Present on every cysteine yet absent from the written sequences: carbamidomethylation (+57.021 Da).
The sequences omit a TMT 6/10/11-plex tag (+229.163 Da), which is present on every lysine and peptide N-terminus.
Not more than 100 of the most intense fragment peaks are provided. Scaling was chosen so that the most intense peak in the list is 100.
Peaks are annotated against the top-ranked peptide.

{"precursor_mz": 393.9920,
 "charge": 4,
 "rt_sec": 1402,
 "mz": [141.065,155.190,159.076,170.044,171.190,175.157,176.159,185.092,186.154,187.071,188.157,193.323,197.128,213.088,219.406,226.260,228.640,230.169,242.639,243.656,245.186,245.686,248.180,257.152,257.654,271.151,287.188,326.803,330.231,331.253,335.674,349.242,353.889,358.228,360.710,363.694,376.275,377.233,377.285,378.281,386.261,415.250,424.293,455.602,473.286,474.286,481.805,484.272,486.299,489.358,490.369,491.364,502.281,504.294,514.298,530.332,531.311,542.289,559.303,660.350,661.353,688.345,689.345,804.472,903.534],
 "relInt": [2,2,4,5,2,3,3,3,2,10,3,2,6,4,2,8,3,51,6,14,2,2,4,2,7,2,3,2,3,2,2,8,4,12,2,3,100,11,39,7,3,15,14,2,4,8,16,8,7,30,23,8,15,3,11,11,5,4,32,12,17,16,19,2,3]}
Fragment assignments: whole tag 230.17 | b2²⁺ 257.65 | a1 349.24 | y5³⁺ 353.89 | b4²⁺ 363.69 | y1 376.28 | b1 377.23 | y3²⁺ 424.29 | y2-NH3 473.29 | y4²⁺ 481.81 | a2 486.30 | b2 514.30 | y5²⁺ 530.33
Ranking:
1) FHPDKNK 95%
Calculated monoisotopic mass: 1571.9392 Da | Explained intensity: 38% | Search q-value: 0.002 | Protein: DnaJ homolog subfamily B member 4 (DNAJB4, Q9UDY4) | Neutral mass: 1571.939 Da

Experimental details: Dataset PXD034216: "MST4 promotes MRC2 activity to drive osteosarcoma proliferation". Derived from Homo sapiens. Experimental condition: strain: SaOS-2; material: osteosarcoma cells; tmt mix: MST4 overexpression and empty vector control, three replicates each. Digestion of the proteins employed trypsin. Acquisition: HCD on Orbitrap Fusion.